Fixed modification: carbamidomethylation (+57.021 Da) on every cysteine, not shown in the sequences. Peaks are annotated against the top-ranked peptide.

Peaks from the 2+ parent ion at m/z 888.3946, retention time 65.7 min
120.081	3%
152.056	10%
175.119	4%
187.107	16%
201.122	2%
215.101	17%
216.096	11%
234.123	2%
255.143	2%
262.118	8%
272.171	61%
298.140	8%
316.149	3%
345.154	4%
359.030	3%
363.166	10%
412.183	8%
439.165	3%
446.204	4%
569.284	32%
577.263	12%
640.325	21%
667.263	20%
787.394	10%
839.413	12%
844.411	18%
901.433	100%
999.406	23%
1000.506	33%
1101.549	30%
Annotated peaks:
175.119  y1 +R
272.171  y2 +P
439.165  y3 +S(ph)
667.263  y5 +PM
999.406  y9
215.101  b2 +DV
316.149  b3 +T
577.263  b5 +NF
255.143  y2-NH3
569.284  y5-H3PO4
640.325  y6-H3PO4
787.394  y7-H3PO4
844.411  y8-H3PO4
901.433  y9-H3PO4
1000.506  y10-H3PO4
1101.549  y11-H3PO4
298.140  b3-H2O
412.183  b4-H2O
187.107  a2
839.413  parent-H3PO4++
201.122  internal VT
216.096  internal TN
234.123  internal NF-CO
262.118  internal NF
345.154  internal TNF-H2O
363.166  internal TNF
120.081  imm(F)
Potential peptides:
1) DVTNFTVGGFAPMS(ph)PR (99%)
Chemical formula: C75H115N20O26PS
Theoretical neutral mass: 1774.7750 Da
Precursor mass error: -0.2 ppm
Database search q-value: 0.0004
From protein: Transcription elongation factor SPT5 (SUPT5H, O00267)
Organism: Homo sapiens
Observed mass: 1774.775 Da

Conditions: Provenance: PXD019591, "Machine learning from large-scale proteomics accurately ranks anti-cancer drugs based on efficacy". Material from Homo sapiens was analysed. Recorded for this sample: material: cancer cell line. Protein digestion was performed with trypsin. What were the spectra measured on? Q Exactive Plus.